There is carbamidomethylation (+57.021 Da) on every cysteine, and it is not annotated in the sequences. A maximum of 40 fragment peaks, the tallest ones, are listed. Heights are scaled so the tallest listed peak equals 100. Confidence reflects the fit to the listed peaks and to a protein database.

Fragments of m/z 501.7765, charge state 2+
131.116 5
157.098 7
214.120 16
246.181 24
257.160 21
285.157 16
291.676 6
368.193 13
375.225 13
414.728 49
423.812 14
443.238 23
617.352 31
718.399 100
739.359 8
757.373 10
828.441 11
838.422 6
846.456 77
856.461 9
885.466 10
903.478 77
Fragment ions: b2 at 157.10, b3 at 214.12, y2 at 246.18, a4 at 257.16, b4 at 285.16, b5-H2O at 368.19, y3 at 375.23, y8-H2O 2+ at 414.73, y9-H2O 2+ at 443.24, y5 at 617.35, y6 at 718.40, b8-H2O at 739.36, b8 at 757.37, y8-H2O at 828.44, y8 at 846.46, y9-H2O at 885.47, y9 at 903.48
Best candidate: VGGATEIEVK
Conf.: 0.99
PTMs: none; Elemental formula: C43H75N11O16; Precursor error: -0.9 ppm; Backbone bonds with an ion: 7 of 9; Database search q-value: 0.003; Measured neutral mass: 1001.538 Da; Order not shown by the fragments: E6-I7, V9-K10

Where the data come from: Proteolytic enzyme: trypsin. Acquisition details: instrument Orbitrap Fusion Lumos, fragmentation CID.